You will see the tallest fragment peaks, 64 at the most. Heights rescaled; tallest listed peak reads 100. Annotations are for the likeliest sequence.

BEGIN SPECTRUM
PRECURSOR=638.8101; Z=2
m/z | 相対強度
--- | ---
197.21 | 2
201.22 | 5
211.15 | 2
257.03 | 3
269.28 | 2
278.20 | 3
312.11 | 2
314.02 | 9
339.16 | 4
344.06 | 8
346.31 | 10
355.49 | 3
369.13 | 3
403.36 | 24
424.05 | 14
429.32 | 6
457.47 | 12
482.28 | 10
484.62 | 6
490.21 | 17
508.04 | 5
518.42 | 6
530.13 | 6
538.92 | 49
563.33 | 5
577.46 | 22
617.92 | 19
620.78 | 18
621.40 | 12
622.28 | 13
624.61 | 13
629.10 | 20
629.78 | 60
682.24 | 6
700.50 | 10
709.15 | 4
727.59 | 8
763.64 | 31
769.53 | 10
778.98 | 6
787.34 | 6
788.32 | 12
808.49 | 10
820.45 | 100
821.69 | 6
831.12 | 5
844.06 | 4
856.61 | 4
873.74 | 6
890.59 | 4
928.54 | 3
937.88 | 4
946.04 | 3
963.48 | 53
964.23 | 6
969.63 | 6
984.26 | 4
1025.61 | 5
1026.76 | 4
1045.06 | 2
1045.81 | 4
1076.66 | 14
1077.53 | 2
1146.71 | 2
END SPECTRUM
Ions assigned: [(403.36, "y_3+"), (490.21, "y_4+"), (577.46, "y_5+"), (820.45, "y_8+"), (457.47, "b_6+"), (700.50, "b_9+"), (787.34, "b_10+"), (769.53, "b_10-H2O+"), (856.61, "b_11-H2O+"), (969.63, "b_12-H2O+"), (429.32, "a_6+"), (629.78, "prec-H2O++")]
Putative peptide: GGGTSPTAASSLDR
ID confidence: 55%

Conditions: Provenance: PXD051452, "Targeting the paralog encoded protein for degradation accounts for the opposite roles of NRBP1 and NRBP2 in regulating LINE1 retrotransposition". The sample was taken from Homo sapiens. The peptides come from proteins digested with trypsin. Fragment tolerance: 0.5 m/z.